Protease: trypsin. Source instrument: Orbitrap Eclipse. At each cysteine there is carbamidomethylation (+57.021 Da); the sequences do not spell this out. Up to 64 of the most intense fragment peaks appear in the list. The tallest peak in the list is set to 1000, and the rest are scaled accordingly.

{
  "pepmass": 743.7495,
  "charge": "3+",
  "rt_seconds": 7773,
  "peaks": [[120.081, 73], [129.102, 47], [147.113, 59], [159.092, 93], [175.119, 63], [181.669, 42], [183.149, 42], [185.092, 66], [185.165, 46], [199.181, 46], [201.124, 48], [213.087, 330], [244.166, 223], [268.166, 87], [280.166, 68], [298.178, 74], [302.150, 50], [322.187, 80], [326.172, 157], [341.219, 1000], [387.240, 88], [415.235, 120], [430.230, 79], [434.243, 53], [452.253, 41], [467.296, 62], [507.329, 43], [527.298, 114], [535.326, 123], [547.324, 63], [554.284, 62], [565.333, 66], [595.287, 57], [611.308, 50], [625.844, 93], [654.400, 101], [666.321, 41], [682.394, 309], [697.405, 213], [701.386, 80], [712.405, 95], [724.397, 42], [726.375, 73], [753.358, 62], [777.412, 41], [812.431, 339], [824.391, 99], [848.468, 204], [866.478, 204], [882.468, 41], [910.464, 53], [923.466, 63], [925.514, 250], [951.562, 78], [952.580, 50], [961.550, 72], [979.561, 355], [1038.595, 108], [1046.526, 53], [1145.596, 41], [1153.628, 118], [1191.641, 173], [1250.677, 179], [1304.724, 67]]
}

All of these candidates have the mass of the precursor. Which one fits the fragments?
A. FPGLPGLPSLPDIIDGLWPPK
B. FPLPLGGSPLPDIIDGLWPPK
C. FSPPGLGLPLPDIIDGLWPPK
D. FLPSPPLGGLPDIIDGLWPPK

FPGLPGLPSLPDIIDGLWPPK (A).

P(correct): 98%
Labelled peaks: {"147.113": "y1 +K", "244.166": "y2 +P", "341.219": "y3 +P", "527.298": "y4 +W", "697.405": "y6 +GL", "812.431": "y7 +D", "925.514": "y8 +I", "1038.595": "y9 +I", "1153.628": "y10 +D", "1250.677": "y11 +P", "625.844": "y11++", "302.150": "b3 +FPG", "415.235": "b4 +L", "682.394": "b7 +PGL", "866.478": "b9 +PS", "979.561": "b10 +L", "1191.641": "b12 +PD", "1304.724": "b13 +I", "129.102": "y1-H2O", "848.468": "b9-H2O", "961.550": "b10-H2O", "387.240": "a4", "654.400": "a7", "951.562": "a10", "185.092": "PS internal", "201.124": "SL internal", "213.087": "PD internal", "268.166": "PGL internal", "280.166": "LPS-H2O internal", "298.178": "LPS internal", "326.172": "LPD internal", "452.253": "PGLPS internal", "535.326": "PGLPGL internal", "554.284": "PDIID internal", "565.333": "PGLPSL internal", "611.308": "PDIIDG internal", "120.081": "imm(F)", "159.092": "imm(W)"}